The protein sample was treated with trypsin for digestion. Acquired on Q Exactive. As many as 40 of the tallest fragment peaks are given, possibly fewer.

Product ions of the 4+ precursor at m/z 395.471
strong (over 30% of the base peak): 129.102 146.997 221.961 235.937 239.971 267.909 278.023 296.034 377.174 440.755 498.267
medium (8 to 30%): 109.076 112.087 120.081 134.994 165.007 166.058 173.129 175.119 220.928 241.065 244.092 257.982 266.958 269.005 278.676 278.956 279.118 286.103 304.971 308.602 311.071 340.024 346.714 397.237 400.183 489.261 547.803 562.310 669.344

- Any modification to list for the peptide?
  No reportable modification.

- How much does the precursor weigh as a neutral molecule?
  Applying (m/z − 1.00728) × 4 yields 1577.855 Da.

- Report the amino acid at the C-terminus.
  R, arginine.

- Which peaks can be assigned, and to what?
  y(1): 175.119
y(5)++: 346.714
y(6)++: 397.237
y(7)++: 440.755
y(8)++: 498.267
y(9)++: 547.803
y(11)++: 669.344
y(12)+++: 489.261
y(4)-NH3: 562.310
Imm-R-NH3: 112.087
Imm-F: 120.081

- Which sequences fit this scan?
  IKNEVDSTLTFRR
Posterior probability: 99%